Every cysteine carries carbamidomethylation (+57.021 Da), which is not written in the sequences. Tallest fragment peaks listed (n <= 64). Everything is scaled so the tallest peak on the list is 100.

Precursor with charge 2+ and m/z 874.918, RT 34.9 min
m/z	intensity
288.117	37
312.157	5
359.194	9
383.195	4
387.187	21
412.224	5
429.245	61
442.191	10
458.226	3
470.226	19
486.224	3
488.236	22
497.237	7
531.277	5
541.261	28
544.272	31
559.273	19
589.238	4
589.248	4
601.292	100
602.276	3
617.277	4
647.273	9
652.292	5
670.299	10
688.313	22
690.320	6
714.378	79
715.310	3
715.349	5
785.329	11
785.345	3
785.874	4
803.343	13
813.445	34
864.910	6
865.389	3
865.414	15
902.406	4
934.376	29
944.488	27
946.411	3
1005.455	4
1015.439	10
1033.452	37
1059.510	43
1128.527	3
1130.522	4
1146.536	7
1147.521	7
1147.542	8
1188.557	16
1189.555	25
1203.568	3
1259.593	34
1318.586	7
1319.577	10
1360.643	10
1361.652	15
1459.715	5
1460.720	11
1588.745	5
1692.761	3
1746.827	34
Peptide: STAVTTEDMVLGDPNAK
Match confidence: very high, 99%
Other contenders: none
Chemical formula: C72H121N19O29S | Monoisotopic mass: 1747.8298 Da | Bond coverage: 9 of 16 | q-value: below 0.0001 | Protein: Disulfide bond formation protein DsbA (B7Z12_04580, A0A258DBC9) | Taxon: Caulobacter vibrioides | Order taken from the database: S1-V4, P14-K17
Ion assignments: 601.292 y6, 714.378 y7, 429.245 y4, 1059.510 y10, 813.445 y8, 544.272 y5, 944.488 y9, 1188.557 y11, 359.194 b4, 690.320 b7, 412.224 y4-NH3, 383.195 int LGDP

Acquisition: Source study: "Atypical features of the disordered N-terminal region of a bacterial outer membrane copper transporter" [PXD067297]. Sample from Caulobacter vibrioides NA1000. Sample details: strain: NA1000; medium: PYE. The protease here was trypsin. Measured on timsTOF Pro.